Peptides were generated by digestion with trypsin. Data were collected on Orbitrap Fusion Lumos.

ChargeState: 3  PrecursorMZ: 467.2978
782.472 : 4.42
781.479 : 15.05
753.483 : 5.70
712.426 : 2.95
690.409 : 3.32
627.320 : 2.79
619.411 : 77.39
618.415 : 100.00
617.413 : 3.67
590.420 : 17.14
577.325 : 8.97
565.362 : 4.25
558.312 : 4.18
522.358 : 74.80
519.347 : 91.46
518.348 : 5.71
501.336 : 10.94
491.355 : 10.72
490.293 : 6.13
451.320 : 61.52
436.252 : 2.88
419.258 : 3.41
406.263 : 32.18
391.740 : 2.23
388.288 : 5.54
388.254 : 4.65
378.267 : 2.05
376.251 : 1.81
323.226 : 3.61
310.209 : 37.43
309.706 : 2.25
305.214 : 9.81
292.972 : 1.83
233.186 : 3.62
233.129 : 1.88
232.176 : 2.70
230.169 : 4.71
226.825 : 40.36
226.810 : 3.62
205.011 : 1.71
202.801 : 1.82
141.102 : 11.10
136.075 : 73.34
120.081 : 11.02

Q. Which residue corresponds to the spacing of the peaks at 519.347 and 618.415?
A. Peak-to-peak difference 99.068; matches valine (V), residue mass 99.068.

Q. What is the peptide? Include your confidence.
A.
1. [TMTpro]-TLVYPAK[TMTpro], very high

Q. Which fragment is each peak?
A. 618.415 is b(3), 519.347 is b(2), 619.411 is y(3), 522.358 is y(2), 136.075 is Imm-Y, 451.320 is y(1), 310.209 is y(3)(2+), 406.263 is b(1), 590.420 is a(3), 781.479 is b(4), 501.336 is b(2)-H2O, 491.355 is a(2), 305.214 is cleaved tag, 753.483 is a(4), 782.472 is y(4), 391.740 is y(4)(2+), 378.267 is a(1)